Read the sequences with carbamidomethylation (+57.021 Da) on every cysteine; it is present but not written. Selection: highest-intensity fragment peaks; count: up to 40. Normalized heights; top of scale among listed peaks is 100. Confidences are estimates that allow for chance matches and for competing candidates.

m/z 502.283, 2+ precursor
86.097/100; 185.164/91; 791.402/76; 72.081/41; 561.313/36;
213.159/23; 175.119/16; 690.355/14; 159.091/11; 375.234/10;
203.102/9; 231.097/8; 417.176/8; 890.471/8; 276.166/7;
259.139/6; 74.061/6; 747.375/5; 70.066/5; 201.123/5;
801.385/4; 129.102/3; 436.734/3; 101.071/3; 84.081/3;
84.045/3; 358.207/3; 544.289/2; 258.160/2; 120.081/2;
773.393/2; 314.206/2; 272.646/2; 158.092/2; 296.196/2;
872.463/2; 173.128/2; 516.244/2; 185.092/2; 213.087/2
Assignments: 175.12 is y1 | 276.17 is y2 | 375.23 is y3 | 561.31 is y4 | 690.36 is y5 | 791.40 is y6 | 890.47 is y7 | 213.16 is b2 | 314.21 is b3 | 158.09 is y1-NH3 | 259.14 is y2-NH3 | 358.21 is y3-NH3 | 544.29 is y4-NH3 | 272.65 is y4-NH3++ | 773.39 is y6-H2O | 872.46 is y7-H2O | 436.73 is y7-H2O++ | 296.20 is b3-H2O | 185.16 is a2 | 173.13 is int VT-CO | 201.12 is int VT | 203.10 is int TE-CO | 213.09 is int TE-H2O | 231.10 is int TE | 417.18 is int TEW | 516.24 is int VTEW | 72.08 is imm. V | 74.06 is imm. T | 84.05 is imm. E-H2O | 86.10 is imm. L/I | 159.09 is imm. W
ID: LVTEWVTR - 0.99
PTMs: none; Molecular formula: C46H74N12O13; Bonds covered: 7 of 7; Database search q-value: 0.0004; Protein match: Cytosol aminopeptidase domain-containing protein (PTTT1_LOCUS52134, A0A8J9XCY1); Organism: Phaeodactylum tricornutum; Precursor neutral mass: 1002.551 Da

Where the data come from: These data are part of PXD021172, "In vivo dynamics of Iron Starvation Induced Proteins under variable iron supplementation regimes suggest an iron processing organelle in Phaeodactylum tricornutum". The sample material stems from Phaeodactylum tricornutum. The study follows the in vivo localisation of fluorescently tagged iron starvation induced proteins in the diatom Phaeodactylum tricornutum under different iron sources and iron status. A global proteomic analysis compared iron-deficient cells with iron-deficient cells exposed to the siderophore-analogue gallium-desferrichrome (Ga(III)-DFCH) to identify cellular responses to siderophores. The sample: material: cells. Enzyme used for proteolysis: trypsin. Mass spectrometer used: Q Exactive Plus.